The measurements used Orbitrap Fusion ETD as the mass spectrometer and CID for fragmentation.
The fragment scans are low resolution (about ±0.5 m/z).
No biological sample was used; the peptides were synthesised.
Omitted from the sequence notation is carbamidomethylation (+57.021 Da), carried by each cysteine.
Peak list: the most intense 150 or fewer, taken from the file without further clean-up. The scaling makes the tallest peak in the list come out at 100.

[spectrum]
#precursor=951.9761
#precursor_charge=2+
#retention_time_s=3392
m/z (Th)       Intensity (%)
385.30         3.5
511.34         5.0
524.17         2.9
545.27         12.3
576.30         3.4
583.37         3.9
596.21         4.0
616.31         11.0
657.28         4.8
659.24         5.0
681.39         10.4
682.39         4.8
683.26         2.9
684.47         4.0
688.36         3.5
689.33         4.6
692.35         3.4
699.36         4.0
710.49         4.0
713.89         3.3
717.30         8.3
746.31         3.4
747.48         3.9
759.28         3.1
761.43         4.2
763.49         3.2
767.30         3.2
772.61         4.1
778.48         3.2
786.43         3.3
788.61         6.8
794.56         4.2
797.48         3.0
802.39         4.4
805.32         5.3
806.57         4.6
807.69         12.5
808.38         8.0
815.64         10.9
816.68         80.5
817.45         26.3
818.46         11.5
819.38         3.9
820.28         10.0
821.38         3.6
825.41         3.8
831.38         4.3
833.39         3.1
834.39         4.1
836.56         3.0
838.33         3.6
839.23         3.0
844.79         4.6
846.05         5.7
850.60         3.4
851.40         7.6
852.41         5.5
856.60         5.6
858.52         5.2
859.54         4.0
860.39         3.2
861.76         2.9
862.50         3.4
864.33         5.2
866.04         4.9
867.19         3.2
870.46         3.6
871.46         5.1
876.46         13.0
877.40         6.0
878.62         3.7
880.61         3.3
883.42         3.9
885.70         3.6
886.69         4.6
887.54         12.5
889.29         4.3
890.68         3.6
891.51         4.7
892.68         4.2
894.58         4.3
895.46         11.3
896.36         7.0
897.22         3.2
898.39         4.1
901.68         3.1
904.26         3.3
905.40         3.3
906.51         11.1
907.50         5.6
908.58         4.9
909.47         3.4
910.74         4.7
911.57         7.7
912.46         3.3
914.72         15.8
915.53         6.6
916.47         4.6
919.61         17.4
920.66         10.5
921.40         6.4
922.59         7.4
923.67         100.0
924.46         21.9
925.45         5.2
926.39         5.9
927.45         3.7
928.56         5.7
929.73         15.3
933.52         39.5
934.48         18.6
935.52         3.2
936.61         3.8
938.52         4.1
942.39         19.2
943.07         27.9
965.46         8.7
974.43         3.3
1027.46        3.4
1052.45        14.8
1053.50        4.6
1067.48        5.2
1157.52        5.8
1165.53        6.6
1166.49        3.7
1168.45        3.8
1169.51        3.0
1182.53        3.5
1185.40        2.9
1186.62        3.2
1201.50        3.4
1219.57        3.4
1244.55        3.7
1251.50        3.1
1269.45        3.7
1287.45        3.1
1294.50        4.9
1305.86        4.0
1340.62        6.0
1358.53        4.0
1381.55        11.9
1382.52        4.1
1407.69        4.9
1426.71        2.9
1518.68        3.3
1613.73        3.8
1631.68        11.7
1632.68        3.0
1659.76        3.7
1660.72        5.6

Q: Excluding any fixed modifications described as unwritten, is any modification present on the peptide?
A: No modification to report.

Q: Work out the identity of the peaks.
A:
385.30	y3+ +IPR
545.27	y4+ +C
616.31	y5+ +A
717.30	y6+ +T
965.46	y8+ +FT
1052.45	y9+ +S
1165.53	y10+ +I
1407.69	y12+ +LE
851.40	b7+
938.52	b8+ +S
1186.62	b10+ +FT
1518.68	b13+ +TAC
1631.68	b14+ +I
699.36	y6-H2O+
833.39	b7-H2O+
834.39	b7-NH3+
921.40	b8-NH3+
1067.48	b9-H2O+
1340.62	b12-H2O+
1613.73	b14-H2O+
943.07	p-H2O++
1053.50	y9+ M+1
1166.49	y10+ M+1
1632.68	b14+ M+1

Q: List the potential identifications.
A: NFSFLEISFTTACIPR 99%

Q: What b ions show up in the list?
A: b7, b8, b10, b13 and b14.